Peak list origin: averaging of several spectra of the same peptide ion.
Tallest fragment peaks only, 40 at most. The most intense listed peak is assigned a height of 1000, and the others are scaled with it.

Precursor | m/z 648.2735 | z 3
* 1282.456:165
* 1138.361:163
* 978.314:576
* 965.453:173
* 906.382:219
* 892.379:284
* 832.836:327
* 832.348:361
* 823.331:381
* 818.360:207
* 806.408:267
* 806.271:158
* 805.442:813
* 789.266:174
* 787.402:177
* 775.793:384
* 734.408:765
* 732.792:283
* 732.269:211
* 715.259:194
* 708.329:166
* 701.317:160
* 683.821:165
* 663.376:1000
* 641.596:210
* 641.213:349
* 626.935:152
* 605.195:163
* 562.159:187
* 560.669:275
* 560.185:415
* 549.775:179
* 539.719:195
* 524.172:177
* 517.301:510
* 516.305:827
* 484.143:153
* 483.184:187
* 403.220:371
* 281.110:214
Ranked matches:
- ETHDC[Carbamidomethyl]YN[Deamidated]GC[Carbamidomethyl]AAFLLDR	99%
Monoisotopic mass: 1941.7985 Da
Explained intensity: 48%
Residues whose order the peaks leave open: E1-D4, C5-Y6, N7-G8, L14-R16
Assigned peaks:
mz,ion
663.376,y5
516.305,y4
805.442,y7
734.408,y6
978.314,b8
517.301,y4 iso1
403.220,y3
560.669,b9-18^2
483.184,b4
965.453,y8
605.195,b10^2
1138.361,b9
806.271,b6

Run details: Taxonomy: Zea mays. The spectra were recorded with CID fragmentation.